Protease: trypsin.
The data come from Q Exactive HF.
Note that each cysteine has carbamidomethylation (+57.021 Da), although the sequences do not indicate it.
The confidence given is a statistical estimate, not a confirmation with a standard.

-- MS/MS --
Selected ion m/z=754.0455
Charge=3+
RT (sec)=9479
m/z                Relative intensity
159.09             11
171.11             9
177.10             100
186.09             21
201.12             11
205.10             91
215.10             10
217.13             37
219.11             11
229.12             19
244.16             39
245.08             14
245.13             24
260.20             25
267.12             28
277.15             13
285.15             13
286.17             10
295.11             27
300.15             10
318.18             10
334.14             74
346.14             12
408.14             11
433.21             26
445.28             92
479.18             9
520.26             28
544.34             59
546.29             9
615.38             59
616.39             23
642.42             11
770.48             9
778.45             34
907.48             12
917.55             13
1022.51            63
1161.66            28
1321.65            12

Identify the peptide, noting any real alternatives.
GFEVLYMVDAIDEYAVGQLK - 0.99

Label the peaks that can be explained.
{"int. AV": 171.11, "a2": 177.10, "int. GQ": 186.09, "int. EV-CO": 201.12, "b2": 205.10, "int. VD": 215.10, "int. EV": 229.12, "int. DE": 245.08, "y2": 260.20, "int. YM-CO": 267.12, "int. LY": 277.15, "int. VGQ": 285.15, "int. YM": 295.11, "int. DAI": 300.15, "b3": 334.14, "int. MVD": 346.14, "int. DEY": 408.14, "b4": 433.21, "y4": 445.28, "int. DEYA": 479.18, "y5": 544.34, "b5": 546.29, "y6": 615.38, "y7": 778.45, "y8": 907.48, "y9": 1022.51, "y12": 1321.65}

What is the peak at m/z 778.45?
The peak at m/z 778.45 is y7: the last 7 residues (YAVGQLK), charge 1+.

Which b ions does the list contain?
b2, b3, b4 and b5.

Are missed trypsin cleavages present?
Missed sites: 0.

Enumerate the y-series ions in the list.
y2, y4, y5, y6, y7, y8, y9 and y12.